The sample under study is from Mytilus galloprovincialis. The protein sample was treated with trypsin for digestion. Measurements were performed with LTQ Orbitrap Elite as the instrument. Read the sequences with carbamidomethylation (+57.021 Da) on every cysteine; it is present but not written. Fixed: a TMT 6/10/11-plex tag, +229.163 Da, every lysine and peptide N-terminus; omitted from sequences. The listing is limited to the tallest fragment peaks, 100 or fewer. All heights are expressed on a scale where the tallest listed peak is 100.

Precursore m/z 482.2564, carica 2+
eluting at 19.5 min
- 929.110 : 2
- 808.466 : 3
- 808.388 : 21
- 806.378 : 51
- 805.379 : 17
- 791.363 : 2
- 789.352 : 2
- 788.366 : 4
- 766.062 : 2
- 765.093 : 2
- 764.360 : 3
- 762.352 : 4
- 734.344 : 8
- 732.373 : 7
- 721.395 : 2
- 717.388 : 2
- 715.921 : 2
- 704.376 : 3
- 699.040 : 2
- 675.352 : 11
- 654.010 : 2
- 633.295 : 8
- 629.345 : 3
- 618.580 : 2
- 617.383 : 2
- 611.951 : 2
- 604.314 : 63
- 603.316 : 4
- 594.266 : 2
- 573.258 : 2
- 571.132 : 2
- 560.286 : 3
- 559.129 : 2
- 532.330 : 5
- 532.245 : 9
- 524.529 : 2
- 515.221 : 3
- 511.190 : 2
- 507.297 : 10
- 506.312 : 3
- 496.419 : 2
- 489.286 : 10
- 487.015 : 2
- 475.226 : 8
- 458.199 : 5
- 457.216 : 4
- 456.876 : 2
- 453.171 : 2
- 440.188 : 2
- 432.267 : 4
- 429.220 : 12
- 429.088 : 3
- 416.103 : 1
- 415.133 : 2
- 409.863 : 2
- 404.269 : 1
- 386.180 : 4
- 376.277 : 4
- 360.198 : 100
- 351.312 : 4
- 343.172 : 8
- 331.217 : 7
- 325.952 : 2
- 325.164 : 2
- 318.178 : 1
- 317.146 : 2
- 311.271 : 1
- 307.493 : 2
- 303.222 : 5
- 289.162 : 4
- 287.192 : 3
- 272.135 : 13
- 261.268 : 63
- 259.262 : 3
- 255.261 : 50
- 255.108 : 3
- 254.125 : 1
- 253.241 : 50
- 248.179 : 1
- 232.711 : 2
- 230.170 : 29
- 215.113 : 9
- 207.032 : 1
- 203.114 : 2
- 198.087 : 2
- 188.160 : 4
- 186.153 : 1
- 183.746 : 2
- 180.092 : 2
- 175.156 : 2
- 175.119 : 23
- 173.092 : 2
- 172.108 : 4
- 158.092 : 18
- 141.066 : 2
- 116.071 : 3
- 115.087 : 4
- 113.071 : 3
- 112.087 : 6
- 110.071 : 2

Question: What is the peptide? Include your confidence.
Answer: TTGN(deam)AGGR 99%

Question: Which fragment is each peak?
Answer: 360.198 y4+, 604.314 b4+, 230.170 cleaved tag, 175.119 y1+, 158.092 y1-NH3+, 272.135 y3-NH3+, 675.352 b5+, 489.286 b3+, 532.245 y6+, 215.113 y2-NH3+, 633.295 y7+, 475.226 y5+, 343.172 y4-NH3+, 732.373 b6+, 331.217 b1+, 112.087 immonium R-NH3, 458.199 y5-NH3+, 303.222 a1+, 432.267 b2+, 289.162 y3+, 704.376 a6+, 515.221 y6-NH3+, 404.269 a2+

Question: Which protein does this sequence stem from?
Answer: superoxide dismutase (MGAL_10B067307, A0A8B6HN15), residues 161 to 168; the same sequence is also encoded elsewhere (other genes: 1).

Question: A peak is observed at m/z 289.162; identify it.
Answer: That peak, m/z 289.162, is y3+: the last 3 residues (GGR), charge 1+.

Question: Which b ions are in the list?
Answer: b1, b2, b3, b4, b5 and b6.